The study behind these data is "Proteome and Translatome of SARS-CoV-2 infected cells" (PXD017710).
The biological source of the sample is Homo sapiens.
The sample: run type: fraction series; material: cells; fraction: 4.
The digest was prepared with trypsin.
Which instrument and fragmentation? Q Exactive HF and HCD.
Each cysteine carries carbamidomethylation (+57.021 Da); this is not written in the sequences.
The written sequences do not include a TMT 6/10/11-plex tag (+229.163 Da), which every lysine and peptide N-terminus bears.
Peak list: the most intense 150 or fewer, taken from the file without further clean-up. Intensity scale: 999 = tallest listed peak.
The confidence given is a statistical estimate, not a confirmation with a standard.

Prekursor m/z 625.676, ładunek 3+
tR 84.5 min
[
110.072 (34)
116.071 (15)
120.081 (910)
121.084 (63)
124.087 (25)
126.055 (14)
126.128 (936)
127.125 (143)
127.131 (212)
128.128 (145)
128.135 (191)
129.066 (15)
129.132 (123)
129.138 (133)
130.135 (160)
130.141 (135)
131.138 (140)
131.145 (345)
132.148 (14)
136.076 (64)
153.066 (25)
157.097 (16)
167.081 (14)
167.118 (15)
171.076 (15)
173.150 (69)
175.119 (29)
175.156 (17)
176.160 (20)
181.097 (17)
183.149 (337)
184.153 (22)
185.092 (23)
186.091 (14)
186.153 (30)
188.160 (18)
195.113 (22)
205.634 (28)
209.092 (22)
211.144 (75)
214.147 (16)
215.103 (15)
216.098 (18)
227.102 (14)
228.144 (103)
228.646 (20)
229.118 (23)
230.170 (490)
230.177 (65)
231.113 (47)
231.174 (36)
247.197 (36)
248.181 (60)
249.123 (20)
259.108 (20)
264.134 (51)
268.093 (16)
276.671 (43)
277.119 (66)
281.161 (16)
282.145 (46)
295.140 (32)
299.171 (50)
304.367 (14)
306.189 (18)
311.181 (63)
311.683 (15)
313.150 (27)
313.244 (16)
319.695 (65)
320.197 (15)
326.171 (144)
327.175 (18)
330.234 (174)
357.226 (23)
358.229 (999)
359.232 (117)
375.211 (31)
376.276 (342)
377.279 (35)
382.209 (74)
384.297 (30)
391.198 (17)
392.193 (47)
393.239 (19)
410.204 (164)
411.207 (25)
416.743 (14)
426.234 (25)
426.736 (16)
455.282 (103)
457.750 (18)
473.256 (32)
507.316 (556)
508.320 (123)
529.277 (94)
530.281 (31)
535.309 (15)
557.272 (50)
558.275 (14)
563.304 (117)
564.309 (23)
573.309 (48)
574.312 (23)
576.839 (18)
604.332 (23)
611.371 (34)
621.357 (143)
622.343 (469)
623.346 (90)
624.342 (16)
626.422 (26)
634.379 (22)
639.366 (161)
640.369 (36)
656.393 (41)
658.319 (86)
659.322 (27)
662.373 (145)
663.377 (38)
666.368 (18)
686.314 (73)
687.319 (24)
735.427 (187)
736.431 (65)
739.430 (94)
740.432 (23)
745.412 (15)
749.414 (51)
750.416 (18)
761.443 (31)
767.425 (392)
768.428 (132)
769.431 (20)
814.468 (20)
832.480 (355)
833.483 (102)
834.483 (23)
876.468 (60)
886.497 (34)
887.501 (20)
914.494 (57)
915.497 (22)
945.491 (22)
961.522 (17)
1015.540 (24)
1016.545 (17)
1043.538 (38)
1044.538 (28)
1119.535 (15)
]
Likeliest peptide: QPPSQFEPLDMK
Assignment confidence: almost certain
Close rivals: none close
Calculated mass: 1874.0014 Da
Cleavages seen: 10 of 11
Neutral mass: 1874.006 Da
Marked peaks: 120.081 -> Imm-F; 121.084 -> Imm-F isotope; 126.128 -> reporter; 127.125 -> reporter; 127.131 -> reporter; 128.128 -> reporter; 128.135 -> reporter; 129.132 -> reporter; 129.138 -> reporter; 130.135 -> reporter; 130.141 -> reporter; 131.138 -> reporter; 131.145 -> reporter; 132.148 -> reporter isotope; 157.097 -> int PS-28; 167.081 -> int PS-18; 167.118 -> int PP-28; 183.149 -> int PL-28; 184.153 -> int PL-28 isotope; 185.092 -> int PS; 195.113 -> int PP; 209.092 -> int EP-18; 211.144 -> int PL; 216.098 -> int SQ; 227.102 -> int EP; 229.118 -> int LD; 230.170 -> tag ion; 231.174 -> tag ion isotope; 249.123 -> int FE-28; 259.108 -> int FE-18; 264.134 -> int PPS-18; 277.119 -> int FE; 282.145 -> int PPS; 295.140 -> int PSQ-18; 313.150 -> int PSQ; 326.171 -> int PLD; 327.175 -> int PLD isotope; 330.234 -> a_1; 358.229 -> b_1; 359.232 -> b_1 isotope; 376.276 -> y_1; 377.279 -> y_1 isotope; 410.204 -> int PPSQ; 411.207 -> int PPSQ isotope; 416.743 -> y_5^2+; 455.282 -> b_2; 507.316 -> y_2; 508.320 -> y_2 isotope; 535.309 -> b_3-17; 557.272 -> int PPSQF; 558.275 -> int PPSQF isotope; 604.332 -> y_3-18; 611.371 -> a_4; 621.357 -> b_4-18; 622.343 -> y_3; 623.346 -> y_3 isotope; 639.366 -> b_4; 640.369 -> b_4 isotope; 686.314 -> int PPSQFE; 687.319 -> int PPSQFE isotope; 735.427 -> y_4; 736.431 -> y_4 isotope; 739.430 -> a_5; 740.432 -> a_5 isotope; 749.414 -> b_5-18; 750.416 -> b_5-18 isotope; 767.425 -> b_5; 768.428 -> b_5 isotope; 769.431 -> b_5 2nd isotope; 814.468 -> y_5-18; 832.480 -> y_5; 833.483 -> y_5 isotope; 834.483 -> y_5 2nd isotope; 886.497 -> a_6; 887.501 -> a_6 isotope; 914.494 -> b_6; 915.497 -> b_6 isotope; 961.522 -> y_6; 1015.540 -> a_7; 1016.545 -> a_7 isotope; 1043.538 -> b_7; 1044.538 -> b_7 isotope